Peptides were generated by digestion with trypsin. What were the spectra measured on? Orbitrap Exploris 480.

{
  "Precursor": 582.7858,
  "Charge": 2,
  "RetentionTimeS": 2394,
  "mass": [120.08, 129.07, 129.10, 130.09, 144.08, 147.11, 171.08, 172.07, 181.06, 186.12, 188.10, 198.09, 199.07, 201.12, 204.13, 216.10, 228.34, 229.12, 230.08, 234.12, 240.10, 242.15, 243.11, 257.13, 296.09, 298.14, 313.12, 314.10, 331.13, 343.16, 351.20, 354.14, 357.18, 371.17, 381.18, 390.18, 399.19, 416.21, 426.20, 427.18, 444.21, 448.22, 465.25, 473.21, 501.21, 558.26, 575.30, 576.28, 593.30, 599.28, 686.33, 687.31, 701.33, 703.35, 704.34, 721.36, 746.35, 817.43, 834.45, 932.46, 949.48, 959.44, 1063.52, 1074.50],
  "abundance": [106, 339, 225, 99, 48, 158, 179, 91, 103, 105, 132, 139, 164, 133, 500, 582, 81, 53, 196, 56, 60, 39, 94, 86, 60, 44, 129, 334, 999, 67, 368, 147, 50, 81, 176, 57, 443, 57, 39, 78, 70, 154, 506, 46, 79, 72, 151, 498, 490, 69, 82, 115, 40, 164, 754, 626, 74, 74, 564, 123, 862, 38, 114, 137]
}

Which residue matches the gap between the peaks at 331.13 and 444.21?
They sit 113.08 apart, and that matches leucine or isoleucine (L/I) (residue mass 113.08).

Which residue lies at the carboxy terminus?
K, that is, lysine.

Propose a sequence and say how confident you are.
#1 TNDLQQNFGK - 99%

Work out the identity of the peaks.
331.13 -> b3, 949.48 -> y8, 704.34 -> y6-17, 721.36 -> y6, 216.10 -> b2, 834.45 -> y7, 465.25 -> y4, 204.13 -> y2, 576.28 -> y5-17, 593.30 -> y5, 351.20 -> y3, 314.10 -> b3-17, 129.10 -> y1-18, 230.08 -> internal ND, 199.07 -> b2-17, 147.11 -> y1, 448.22 -> y4-17, 198.09 -> b2-18, 201.12 -> internal DL-28, 188.10 -> a2, 313.12 -> b3-18, 1063.52 -> y9, 120.08 -> immonium F, 186.12 -> y2-18, 130.09 -> y1-17, 243.11 -> internal QN, 257.13 -> internal QQ, 371.17 -> internal QQN, 427.18 -> b4-17, 817.43 -> y7-17, 444.21 -> b4, 343.16 -> internal NDL, 390.18 -> internal QNF, 416.21 -> a4, 229.12 -> internal DL, 357.18 -> internal DLQ, 426.20 -> b4-18, 242.15 -> internal LQ

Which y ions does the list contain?
y1, y2, y3, y4, y5, y6, y7, y8 and y9.

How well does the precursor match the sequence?
The expected m/z is 582.7858, making the error 0.0 ppm.

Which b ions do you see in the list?
b2, b3 and b4.

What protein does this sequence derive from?
PilC2 (pilC2, B6SE68), residues 743 to 752 (shared; other genes: 1).